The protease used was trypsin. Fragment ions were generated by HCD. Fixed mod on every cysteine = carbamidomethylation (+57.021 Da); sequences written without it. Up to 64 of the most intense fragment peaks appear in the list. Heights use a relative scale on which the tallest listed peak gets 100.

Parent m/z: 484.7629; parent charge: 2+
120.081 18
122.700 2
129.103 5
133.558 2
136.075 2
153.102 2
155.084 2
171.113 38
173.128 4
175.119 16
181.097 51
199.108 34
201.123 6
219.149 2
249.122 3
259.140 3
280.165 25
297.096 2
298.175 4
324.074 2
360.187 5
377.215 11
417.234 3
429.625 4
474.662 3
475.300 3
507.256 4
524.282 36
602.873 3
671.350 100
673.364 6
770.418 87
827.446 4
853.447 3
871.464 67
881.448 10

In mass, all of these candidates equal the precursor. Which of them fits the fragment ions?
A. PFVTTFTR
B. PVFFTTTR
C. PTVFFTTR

C; PTVFFTTR. The matched b and y ions number 3 for A, 3 for B and 8 for C.

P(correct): 99%
Peak identities:
175.119	y1
377.215	y3
524.282	y4
671.350	y5
770.418	y6
871.464	y7
199.108	b2
298.175	b3
259.140	y2-NH3
360.187	y3-NH3
507.256	y4-NH3
181.097	b2-H2O
280.165	b3-H2O
171.113	a2
173.128	TV-CO internal
201.123	TV internal
249.122	FT internal
120.081	Imm-F